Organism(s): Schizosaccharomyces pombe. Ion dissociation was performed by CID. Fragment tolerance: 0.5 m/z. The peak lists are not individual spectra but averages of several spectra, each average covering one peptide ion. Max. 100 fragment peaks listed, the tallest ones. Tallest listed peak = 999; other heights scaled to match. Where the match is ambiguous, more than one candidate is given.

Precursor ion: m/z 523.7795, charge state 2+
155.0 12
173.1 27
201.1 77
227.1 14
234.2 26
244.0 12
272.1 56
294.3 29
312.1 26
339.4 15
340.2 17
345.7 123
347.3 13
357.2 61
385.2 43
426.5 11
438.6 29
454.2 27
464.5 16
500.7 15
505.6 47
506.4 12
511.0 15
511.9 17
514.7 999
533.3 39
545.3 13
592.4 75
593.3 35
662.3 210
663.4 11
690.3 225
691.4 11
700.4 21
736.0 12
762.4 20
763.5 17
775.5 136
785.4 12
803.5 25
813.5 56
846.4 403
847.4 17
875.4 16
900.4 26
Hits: {"AEAIEWLSK": 0.99}
Mods: none
Elemental formula: C48H75N11O15
Calculated monoisotopic mass: 1045.5444 Da
Explained intensity: 71%
Cleavages seen: 7 of 8
Source protein: COPII coat assembly protein sec16 (sec16, O14029)
Location: 1164-1172
Species: Schizosaccharomyces pombe
Identified fragments: a2 (173.1), b2 (201.1), y2 (234.2), b3 (272.1), a4 (357.2), b4 (385.2), precursor-H2O++ (514.7), y4 (533.3), y5 (662.3), y5 iso1 (663.4), b6 (700.4), y6 (775.5), b7 (813.5), y7 (846.4), y7 iso1 (847.4), b8 (900.4)